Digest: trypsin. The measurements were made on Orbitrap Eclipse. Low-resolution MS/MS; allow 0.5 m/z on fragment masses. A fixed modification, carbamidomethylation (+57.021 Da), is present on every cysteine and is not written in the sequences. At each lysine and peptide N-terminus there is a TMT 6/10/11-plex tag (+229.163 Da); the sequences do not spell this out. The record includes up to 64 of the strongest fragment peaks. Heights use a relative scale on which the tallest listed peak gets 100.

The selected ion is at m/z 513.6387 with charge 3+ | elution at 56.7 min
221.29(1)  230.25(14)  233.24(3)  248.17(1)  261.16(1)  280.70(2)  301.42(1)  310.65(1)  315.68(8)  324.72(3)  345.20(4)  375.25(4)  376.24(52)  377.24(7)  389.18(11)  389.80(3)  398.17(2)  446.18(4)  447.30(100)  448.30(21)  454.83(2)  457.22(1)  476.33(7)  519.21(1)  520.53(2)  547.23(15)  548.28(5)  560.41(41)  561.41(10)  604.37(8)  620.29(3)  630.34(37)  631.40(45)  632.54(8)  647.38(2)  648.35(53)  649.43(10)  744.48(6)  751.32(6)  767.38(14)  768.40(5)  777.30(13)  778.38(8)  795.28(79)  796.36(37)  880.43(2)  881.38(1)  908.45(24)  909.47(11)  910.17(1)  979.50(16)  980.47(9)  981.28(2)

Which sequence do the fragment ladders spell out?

The precursor is at m/z 513.6387, its charge is 3+, and its neutral mass is 1537.894 Da.

y ions: C-terminus first, starting mass water plus a proton (19.018):
y1 376.24: +357.22 = K(+229.16)
y2 447.30: +71.06 = A
y3 560.41: +113.11 = L/I
y4 631.40: +70.99 = A
y5 744.48: +113.08 = L/I
The gap from the last y ion to the whole peptide (MH+) is 794.42, which corresponds to an unread stretch

b ladder (N-terminus first), start = proton (1.007):
b1 345.20: +344.19 = D with the terminal +229.16
b2 476.33: +131.13 = M
b3 547.23: +70.90 = A
b4 648.35: +101.12 = T
b5 795.28: +146.93 = F
b6 908.45: +113.17 = L/I
b7 979.50: +71.05 = A
Step from the final b ion to the whole peptide (MH+ - H2O): 541.39 = an unread stretch

The spectrum matches DMATFLALAK, whose calculated mass is 1537.894 Da. Caveat: nothing in these steps tells L from I.

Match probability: 99%
Labelled peaks: y1 +K (376.24); y2 +A (447.30); y3 +L (560.41); y3(2+) (280.70); y4 +A (631.40); y5 +L (744.48); b1 +D (345.20); b2 +M (476.33); b3 +A (547.23); b4 +T (648.35); b5 +F (795.28); b5(2+) (398.17); b6 +L (908.45); b6(2+) (454.83); b7 +A (979.50); b4-18 (630.34); b5-18 (777.30); b5-18(2+) (389.18); a4 (620.29); a5 (767.38); y1 M+1 (377.24); y2 M+1 (448.30); b3 M+1 (548.28); y3 M+1 (561.41); y4 M+1 (632.54); b4 M+1 (649.43); b5-18 M+1 (778.38); b5 M+1 (796.36); b6 M+1 (909.47); b7 M+1 (980.47)